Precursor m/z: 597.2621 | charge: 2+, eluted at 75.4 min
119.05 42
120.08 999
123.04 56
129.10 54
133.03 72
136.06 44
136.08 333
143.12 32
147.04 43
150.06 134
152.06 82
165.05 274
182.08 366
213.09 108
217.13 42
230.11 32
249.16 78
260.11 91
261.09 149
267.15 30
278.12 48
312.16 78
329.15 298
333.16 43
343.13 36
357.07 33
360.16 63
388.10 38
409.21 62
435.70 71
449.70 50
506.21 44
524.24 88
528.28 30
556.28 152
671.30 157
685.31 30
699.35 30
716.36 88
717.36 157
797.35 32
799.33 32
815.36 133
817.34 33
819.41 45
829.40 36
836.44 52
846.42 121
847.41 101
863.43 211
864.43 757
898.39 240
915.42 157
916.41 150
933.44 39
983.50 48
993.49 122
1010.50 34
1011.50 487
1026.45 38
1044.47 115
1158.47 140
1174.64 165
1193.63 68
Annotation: 150.06 y1 +M, 278.12 y2 +Q, 360.16 b3 +FPD, 556.28 b5 +PV, 671.30 b6 +D, 815.36 b8 +SG, 916.41 b9 +T, 1044.47 b10 +Q, 260.11 y2-H2O, 261.09 y2-NH3, 817.34 y8-NH3, 797.35 b8-H2O, 898.39 b9-H2O, 1026.45 b10-H2O, 217.13 a2, 528.28 a5, 312.16 int DPV, 409.21 int PDPV, 524.24 int PDPVD, 120.08 imm(F)
Putative IDs: {"FPDPVDSGTQM": "99%"}
Modifications: none
Formula: C51H76N12O19S
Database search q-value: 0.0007
Source protein: Chromodomain-helicase-DNA-binding protein 9 (CHD9, Q3L8U1)
Residues the ladder does not order: F1-D3, P4-V5, S7-G8

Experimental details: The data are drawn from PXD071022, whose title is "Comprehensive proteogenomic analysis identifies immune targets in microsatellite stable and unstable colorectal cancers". The sample derives from Homo sapiens. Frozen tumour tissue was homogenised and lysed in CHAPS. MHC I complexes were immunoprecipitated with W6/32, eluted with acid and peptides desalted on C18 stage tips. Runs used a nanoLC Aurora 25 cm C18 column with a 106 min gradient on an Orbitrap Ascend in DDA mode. The sample: material: primary tumor tissue (rectum); clinical group: rectum adenocarcinoma; extract: HLA class I peptides (W6/32 immunoprecipitation). No enzymatic digestion preceded the measurement of these peptides. Spectrometer: Orbitrap Ascend.